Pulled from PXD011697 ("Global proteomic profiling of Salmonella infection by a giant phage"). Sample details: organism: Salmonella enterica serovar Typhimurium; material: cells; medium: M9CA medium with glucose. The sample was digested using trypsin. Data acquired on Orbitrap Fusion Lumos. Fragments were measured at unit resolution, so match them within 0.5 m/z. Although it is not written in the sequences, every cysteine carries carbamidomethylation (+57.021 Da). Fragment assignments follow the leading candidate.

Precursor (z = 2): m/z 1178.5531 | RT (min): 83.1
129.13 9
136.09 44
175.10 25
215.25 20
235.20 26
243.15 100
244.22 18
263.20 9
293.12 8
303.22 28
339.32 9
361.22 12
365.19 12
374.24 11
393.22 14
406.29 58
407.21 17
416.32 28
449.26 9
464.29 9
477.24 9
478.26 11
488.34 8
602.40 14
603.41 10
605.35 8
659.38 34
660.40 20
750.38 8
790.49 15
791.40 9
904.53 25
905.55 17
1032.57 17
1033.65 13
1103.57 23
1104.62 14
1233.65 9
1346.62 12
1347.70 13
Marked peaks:
y1 175.10
y2 303.22
y3 416.32
y4 602.40
y5 659.38
y6 790.49
y7 904.53
y8 1032.57
y9 1103.57
y11 1346.62
b2 243.15
b3 406.29
a2 215.25
a4 477.24
imm(Y) 136.09
b3 13C 407.21
y6 13C 791.40
y7 13C 905.55
y8 13C 1033.65
y9 13C 1104.62
Putative peptide: IEYVGN[Deamidated]GYINEAQNMGWLQR - leaning, 75%; or IEYVGNGYINEAQN[Deamidated]MGWLQR - doubtful, 10%; or anything else - doubtful, 15%
Positional isomers that this scan does not fully resolve.